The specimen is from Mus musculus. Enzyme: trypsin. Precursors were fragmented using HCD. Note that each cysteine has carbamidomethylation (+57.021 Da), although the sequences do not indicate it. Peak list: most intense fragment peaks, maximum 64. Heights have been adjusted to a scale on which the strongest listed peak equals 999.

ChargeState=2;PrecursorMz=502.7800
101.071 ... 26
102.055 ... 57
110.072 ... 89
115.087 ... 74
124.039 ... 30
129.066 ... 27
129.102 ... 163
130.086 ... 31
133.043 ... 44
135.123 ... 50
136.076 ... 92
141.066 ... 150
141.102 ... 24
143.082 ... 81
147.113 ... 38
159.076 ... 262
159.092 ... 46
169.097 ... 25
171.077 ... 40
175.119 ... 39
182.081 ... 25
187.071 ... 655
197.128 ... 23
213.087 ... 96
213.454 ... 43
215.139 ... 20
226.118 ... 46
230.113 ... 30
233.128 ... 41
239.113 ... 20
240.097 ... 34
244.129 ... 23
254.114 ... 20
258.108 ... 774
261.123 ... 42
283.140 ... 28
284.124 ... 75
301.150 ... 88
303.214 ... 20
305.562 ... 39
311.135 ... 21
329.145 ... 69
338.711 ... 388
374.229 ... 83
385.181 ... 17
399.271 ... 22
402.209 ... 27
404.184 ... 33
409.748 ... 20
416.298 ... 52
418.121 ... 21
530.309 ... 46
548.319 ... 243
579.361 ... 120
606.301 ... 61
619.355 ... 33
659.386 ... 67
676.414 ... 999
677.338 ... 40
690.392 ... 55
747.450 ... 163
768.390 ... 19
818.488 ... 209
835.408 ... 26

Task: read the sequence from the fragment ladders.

The precursor ion (m/z 502.7800, charge 2+) has a neutral mass of 1003.545 Da.

With water plus a proton (19.018) as the starting point, the y ladder from the C-terminus reads:
y1 147.113: +128.095 = K
y2 303.214: +156.101 = R
y3 416.298: +113.084 = L/I
y4 579.361: +163.063 = Y
y5 676.414: +97.053 = P
y6 747.450: +71.036 = A
y7 818.488: +71.038 = A
How far from the last y ion to MH+? 186.06 = perhaps W, or A + D, or E + G (order unknown)

Series: b; read from: N-terminus; start: a proton (1.007):
b(n) 187.071: +186.064 = perhaps W, or A + D, or E + G (order unknown)
b(n) 258.108: +71.037 = A
b(n) 329.145: +71.037 = A

From these steps alone: [gap 186.064]AAPYLRK. I and L are not distinguished.

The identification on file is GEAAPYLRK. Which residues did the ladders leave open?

186.064: GE, 186.064 by calculation
Whole peptide: calculated 1003.545 Da, measured 1003.545.

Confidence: 99%
Fragment matches:
  676.41 y5+
  258.11 b3+
  187.07 b2+
  338.71 y5++
  159.08 a2+
  818.49 y7+
  129.10 y1-H2O+
  747.45 y6+
  579.36 y4+
  136.08 imm. Y
  301.15 a4+
  374.23 y6++
  143.08 int. AA
  115.09 int. AA-CO
  329.15 b4+
  659.39 y5-NH3+
  102.06 imm. E
  416.30 y3+
  530.31 int. PYLR
  261.12 int. PY
  233.13 int. PY-CO
  147.11 y1+
  240.10 b3-H2O+
  130.09 y1-NH3+
  230.11 a3+
  169.10 int. AP
  141.10 int. AP-CO
  399.27 y3-NH3+
  311.14 b4-H2O+
  303.21 y2+
  409.75 y7++